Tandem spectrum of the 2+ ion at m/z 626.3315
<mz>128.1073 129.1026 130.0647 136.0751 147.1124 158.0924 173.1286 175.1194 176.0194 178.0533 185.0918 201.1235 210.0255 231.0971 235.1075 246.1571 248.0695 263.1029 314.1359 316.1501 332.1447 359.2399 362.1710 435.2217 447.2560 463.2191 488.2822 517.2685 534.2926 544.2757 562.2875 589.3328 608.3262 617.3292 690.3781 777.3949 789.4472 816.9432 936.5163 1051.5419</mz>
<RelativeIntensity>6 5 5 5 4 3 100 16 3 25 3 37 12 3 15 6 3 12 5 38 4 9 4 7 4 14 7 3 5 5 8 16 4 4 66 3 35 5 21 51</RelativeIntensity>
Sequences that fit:
1. SIDFVTTEIAR | very high, 99%
Molecular formula: C55H90N14O19
Error: -1.8 ppm
Intensity explained: 85%
Bond coverage: 9 of 10
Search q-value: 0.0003
From protein: Protein disulfide-isomerase 1 (pdi1, Q86IA3)
Position in protein: 323-333
Protein's organism: Dictyostelium discoideum
Neutral mass: 1250.648 Da
Fragment assignments: {"a2": 173.1286, "y6": 690.3781, "y9": 1051.5419, "b3": 316.1501, "b2": 201.1235, "y7": 789.4472, "y8": 936.5163, "y5": 589.3328, "y1": 175.1194, "DF-CO internal": 235.1075, "b4": 463.2191, "DF internal": 263.1029, "y3": 359.2399, "b5": 562.2875, "a4": 435.2217, "y4": 488.2822, "y2": 246.1571, "TTE-H2O internal": 314.1359, "b5-H2O": 544.2757, "a5": 534.2926, "TTE internal": 332.1447, "precursor-H2O++": 617.3292, "DFV internal": 362.1710, "y1-NH3": 158.0924, "TE internal": 231.0971, "y9-H2O++": 517.2685}

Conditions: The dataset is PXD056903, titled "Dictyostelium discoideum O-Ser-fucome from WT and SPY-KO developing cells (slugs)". The sample analysed here came from Dictyostelium discoideum. O-fucosylated proteins of Dictyostelium discoideum slugs were captured by immunoprecipitation with anti-O-Ser-fucose antibodies. Wild-type AX3 was compared with a spy knockout lacking the O-fucosyltransferase, using three biological replicates with three technical replicates each. Experimental condition: strain: AX3; genotype: wild type; treatment: immunoprecipitation with anti-O-Ser-fucose antibody; extract: anti-FOS immunoprecipitate. Proteolysis: trypsin. Mass spectrometer Q Exactive Plus, fragmentation HCD.